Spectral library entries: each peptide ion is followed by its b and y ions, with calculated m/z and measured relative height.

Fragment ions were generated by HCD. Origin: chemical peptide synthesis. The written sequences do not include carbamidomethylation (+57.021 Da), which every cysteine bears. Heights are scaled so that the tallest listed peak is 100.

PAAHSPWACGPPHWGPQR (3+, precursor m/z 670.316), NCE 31
(169.0972,23) b(2)
(175.1190,23) y(1)
(240.1343,17) b(3)
(374.1823,4) b(7)++
(377.1932,17) b(4)
(400.2303,6) y(3)
(409.7008,5) b(8)++
(457.2518,38) y(4)
(464.2252,25) b(5)
(487.7514,23) y(8)++
(516.2621,7) y(9)++
(596.2775,8) y(10)++
(631.7960,9) y(11)++
(643.3311,35) y(5)
(683.8091,8) b(13)++
(724.8356,27) y(12)++
(773.3621,100) y(13)++
(816.8781,68) y(14)++
(877.4427,33) y(7)
(920.9261,14) y(16)++
(974.4955,19) y(8)
(1035.4465,15) b(10)
(1191.5476,16) y(10)

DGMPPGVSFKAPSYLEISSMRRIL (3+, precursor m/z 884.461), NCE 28
(304.0962,22) b(3)
(401.1489,12) b(4)
(488.2920,6) y(8)++
(654.2916,13) b(7)
(782.9294,14) y(13)++
(818.4480,31) y(14)++
(882.4955,16) y(15)++
(956.0297,14) y(16)++
(999.5457,62) y(17)++
(1049.0798,11) y(18)++
(1077.5906,17) y(19)++
(1126.1171,100) y(20)++
(1174.6434,45) y(21)++

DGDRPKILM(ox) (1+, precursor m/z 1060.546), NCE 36
(166.0532,6) y(1)
(288.0826,3) b(3)
(444.1837,100) b(4)
(541.2365,4) b(5)
(617.3691,9) y(5)
(669.3315,9) b(6)
(773.4702,22) y(6)
(782.4155,14) b(7)
(895.4996,50) b(8)
(945.5186,60) y(8)

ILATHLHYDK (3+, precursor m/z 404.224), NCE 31
(147.1128,59) y(1)
(227.1754,18) b(2)
(262.1397,51) y(2)
(281.6346,3) y(4)++
(406.7061,100) y(6)++
(425.2031,74) y(3)
(457.2299,66) y(7)++
(492.7485,86) y(8)++
(536.3191,13) b(5)
(549.2905,37) y(9)++
(562.2620,94) y(4)
(675.3461,85) y(5)
(812.4050,47) y(6)
(913.4526,30) y(7)
(984.4897,12) y(8)

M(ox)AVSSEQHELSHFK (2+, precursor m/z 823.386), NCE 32
(219.0798,59) b(2)
(294.1812,40) y(2)
(318.1482,61) b(3)
(518.2722,19) y(4)
(631.3562,33) y(5)
(664.8151,21) y(11)++
(714.3493,41) y(12)++
(760.3988,29) y(6)
(897.4577,22) y(7)
(1241.5909,56) y(10)
(1328.6229,100) y(11)
(1427.6914,28) y(12)